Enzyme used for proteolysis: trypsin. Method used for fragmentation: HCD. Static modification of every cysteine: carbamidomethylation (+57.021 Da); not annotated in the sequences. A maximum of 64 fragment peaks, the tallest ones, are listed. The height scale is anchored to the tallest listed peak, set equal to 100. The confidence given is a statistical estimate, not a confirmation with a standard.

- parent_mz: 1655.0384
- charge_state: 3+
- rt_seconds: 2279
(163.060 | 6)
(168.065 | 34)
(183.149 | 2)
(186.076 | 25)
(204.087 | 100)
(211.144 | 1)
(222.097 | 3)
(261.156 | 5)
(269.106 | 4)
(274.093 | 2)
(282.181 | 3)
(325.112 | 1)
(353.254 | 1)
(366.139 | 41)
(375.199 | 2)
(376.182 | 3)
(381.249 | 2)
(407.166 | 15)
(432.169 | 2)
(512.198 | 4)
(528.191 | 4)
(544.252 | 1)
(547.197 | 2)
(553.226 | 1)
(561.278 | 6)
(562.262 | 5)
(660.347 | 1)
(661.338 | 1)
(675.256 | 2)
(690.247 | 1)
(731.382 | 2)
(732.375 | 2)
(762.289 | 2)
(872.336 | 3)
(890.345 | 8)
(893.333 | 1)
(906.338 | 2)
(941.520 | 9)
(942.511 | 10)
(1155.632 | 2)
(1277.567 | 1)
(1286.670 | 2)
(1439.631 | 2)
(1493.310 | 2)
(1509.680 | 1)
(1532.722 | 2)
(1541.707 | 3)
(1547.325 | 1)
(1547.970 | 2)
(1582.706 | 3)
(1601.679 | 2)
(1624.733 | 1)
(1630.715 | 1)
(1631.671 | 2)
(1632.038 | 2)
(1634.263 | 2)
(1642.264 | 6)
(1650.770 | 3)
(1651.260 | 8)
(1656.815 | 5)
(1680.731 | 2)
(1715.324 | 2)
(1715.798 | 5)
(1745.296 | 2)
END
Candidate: unknown